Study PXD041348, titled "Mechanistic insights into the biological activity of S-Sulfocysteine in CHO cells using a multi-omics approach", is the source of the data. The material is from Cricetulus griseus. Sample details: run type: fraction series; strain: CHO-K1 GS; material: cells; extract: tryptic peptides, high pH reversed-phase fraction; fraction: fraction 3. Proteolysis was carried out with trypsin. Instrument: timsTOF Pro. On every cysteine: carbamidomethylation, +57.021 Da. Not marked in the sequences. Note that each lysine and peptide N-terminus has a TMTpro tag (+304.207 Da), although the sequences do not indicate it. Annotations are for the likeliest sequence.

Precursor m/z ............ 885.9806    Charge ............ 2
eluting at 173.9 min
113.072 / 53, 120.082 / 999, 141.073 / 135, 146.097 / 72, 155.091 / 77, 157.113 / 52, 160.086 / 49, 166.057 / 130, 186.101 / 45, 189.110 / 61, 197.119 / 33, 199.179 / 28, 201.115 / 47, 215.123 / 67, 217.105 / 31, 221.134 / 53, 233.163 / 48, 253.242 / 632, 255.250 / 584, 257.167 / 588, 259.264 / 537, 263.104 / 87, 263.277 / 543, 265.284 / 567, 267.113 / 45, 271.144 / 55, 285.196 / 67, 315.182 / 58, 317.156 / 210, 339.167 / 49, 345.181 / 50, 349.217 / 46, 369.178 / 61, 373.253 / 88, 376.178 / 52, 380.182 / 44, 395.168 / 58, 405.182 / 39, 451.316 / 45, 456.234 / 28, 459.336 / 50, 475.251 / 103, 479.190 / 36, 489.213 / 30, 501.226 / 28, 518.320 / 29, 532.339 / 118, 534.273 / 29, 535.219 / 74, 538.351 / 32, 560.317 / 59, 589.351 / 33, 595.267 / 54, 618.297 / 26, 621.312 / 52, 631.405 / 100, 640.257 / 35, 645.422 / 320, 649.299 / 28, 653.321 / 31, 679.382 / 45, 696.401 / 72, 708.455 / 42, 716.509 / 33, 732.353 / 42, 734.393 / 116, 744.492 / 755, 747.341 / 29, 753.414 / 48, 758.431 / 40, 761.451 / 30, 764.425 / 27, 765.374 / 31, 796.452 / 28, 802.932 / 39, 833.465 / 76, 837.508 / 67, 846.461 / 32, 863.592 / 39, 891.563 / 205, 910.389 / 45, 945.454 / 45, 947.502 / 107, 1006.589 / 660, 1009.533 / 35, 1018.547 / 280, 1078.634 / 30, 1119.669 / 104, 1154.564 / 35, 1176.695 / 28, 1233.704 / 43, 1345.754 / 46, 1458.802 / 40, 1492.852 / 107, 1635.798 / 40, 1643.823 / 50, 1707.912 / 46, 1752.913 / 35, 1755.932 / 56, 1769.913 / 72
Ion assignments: 380.18: y3+, 595.27: y6+, 765.37: y8+, 518.32: b2+, 631.41: b3+, 744.49: b4+, 891.56: b5+, 1006.59: b6+, 1119.67: b7+, 1176.70: b8+, 1233.70: b9+, 120.08: imm(F)
Candidates, best first:
  NVLIFDLGGGTFDV	99%
PTMs: only the fixed ones
Formula: C76[13C]7H128N16[15N]2O24
Precursor mass error: -3.3 ppm
Intensity explained: 27%
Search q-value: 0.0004